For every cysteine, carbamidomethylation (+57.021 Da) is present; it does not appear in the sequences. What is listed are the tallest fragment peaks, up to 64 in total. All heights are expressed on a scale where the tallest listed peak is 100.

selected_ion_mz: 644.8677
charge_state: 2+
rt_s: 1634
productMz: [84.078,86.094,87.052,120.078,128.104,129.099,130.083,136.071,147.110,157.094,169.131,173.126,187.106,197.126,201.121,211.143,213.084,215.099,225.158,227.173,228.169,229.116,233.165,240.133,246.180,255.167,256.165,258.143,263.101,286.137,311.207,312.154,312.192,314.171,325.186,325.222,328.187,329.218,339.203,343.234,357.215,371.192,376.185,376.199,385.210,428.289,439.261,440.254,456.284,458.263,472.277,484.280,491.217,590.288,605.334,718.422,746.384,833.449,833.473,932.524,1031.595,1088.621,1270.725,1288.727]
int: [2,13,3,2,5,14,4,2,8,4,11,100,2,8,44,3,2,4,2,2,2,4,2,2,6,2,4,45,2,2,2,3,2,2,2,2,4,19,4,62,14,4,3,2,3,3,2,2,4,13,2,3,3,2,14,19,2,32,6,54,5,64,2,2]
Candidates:
#1 SIGVVDLFDPVK (confidence 99%)
Mods: none
Formula: C60H97N13O18
Share of listed intensity explained: 73%
Bond coverage: 10 of 11
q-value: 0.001
Measured neutral mass: 1287.721 Da
Labelled peaks: 86.094 is imm(L/I); 147.110 is y1; 173.126 is a2; 201.121 is b2; 228.169 is y2-H2O; 240.133 is b3-H2O; 246.180 is y2; 256.165 is internal GVV; 258.143 is b3; 314.171 is internal VVD; 325.222 is y3-H2O; 328.187 is internal VDL; 329.218 is a4; 339.203 is b4-H2O; 343.234 is y3; 357.215 is b4; 371.192 is internal GVVD; 428.289 is a5; 440.254 is y4-H2O; 456.284 is b5; 458.263 is y4; 491.217 is internal DLFD; 605.334 is y5; 718.422 is y6; 833.449 is y7; 932.524 is y8; 1031.595 is y9; 1288.727 is p

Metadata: organism=Schistosoma haematobium. Adult/egg ES from 72 h serum-free Basch culture, tegument by freeze/thaw/vortex, SEA by urea/SDS lysis; OFFGEL fractionation (24 fractions) or in-solution trypsin digest; C18 nanoLC, TripleTOF 5600 DDA (IDA, top 20). Recorded for this sample: run type: fraction series; strain: Egyptian strain; extract: OFFGEL fraction, trypsin digest; fraction: 3. The digesting enzyme was trypsin. Recorded on TripleTOF 5600.